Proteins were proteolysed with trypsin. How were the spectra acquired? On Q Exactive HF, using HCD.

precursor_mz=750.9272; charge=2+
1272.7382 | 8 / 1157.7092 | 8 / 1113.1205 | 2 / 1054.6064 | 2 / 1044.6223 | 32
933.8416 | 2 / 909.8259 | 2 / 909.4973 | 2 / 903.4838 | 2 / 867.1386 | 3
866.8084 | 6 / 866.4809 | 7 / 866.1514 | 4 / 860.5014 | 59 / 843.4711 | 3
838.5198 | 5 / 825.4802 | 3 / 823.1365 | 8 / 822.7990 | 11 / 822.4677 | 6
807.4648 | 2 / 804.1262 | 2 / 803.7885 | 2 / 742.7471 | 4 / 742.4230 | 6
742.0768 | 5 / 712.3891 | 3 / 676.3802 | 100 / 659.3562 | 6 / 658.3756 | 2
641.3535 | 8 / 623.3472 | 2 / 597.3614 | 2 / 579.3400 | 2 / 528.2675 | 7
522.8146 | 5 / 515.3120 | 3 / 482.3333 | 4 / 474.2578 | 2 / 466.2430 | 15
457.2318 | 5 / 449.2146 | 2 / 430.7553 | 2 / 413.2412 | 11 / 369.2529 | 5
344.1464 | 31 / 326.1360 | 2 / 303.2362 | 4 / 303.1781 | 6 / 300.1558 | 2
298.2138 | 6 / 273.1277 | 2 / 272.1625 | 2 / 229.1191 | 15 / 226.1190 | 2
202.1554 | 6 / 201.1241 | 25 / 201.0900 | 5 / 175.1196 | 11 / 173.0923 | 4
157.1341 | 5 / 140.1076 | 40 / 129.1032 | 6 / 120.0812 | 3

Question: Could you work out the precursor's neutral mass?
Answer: The expression (m/z − 1.00728) × 2 evaluates to 1499.840 Da.

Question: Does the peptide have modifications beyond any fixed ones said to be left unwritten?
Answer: Yes, the peptide has propionylation on K5 and propionylation on K6.

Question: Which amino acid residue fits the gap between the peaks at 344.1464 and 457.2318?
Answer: The peaks are 113.0854 apart, matching leucine or isoleucine (L/I) with residue mass 113.0841.

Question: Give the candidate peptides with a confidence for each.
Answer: DLDLK[Propionyl]K[Propionyl]PIYQR
Chance of being right: 0.90

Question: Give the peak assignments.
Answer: [(175.1196, "y1"), (201.1241, "a2"), (229.1191, "b2"), (298.2138, "internal-LK[Propionyl]"), (303.1781, "y2"), (326.1360, "b3-H2O"), (344.1464, "b3"), (369.2529, "internal-K[Propionyl]K[Propionyl]"), (413.2412, "b6++"), (430.7553, "y6++"), (449.2146, "y3-NH3"), (457.2318, "b4"), (466.2430, "y3"), (482.3333, "internal-LK[Propionyl]K[Propionyl]"), (522.8146, "y7++"), (597.3614, "internal-DLK[Propionyl]K[Propionyl]"), (623.3472, "b5-H2O"), (641.3535, "b5"), (659.3562, "y5-NH3"), (676.3802, "y5"), (807.4648, "b6-H2O"), (825.4802, "b6"), (843.4711, "y6-NH3"), (860.5014, "y6"), (1044.6223, "y7"), (1157.7092, "y8"), (1272.7382, "y9")]